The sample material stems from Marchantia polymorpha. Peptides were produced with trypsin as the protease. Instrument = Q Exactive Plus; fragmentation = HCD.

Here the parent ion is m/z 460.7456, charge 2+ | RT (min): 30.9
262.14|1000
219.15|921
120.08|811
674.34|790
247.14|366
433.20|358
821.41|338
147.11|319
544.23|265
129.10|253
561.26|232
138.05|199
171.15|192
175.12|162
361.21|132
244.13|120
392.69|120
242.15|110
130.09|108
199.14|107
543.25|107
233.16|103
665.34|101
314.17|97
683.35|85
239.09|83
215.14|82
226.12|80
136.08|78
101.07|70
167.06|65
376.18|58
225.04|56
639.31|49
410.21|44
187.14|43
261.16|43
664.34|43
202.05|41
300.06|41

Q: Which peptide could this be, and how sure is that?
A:
  VFLQGNDK, 99%

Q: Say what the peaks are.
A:
m/z 262.14: y2
m/z 219.15: a2
m/z 120.08: imm(F)
m/z 674.34: y6
m/z 247.14: b2
m/z 433.20: y4
m/z 821.41: y7
m/z 147.11: y1
m/z 544.23: y5-NH3
m/z 129.10: y1-H2O
m/z 561.26: y5
m/z 244.13: y2-H2O
m/z 242.15: LQ internal
m/z 130.09: y1-NH3
m/z 543.25: y5-H2O
m/z 233.16: FL-CO internal
m/z 101.07: imm(Q)
m/z 376.18: y3
m/z 261.16: FL internal

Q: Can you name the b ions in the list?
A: b2.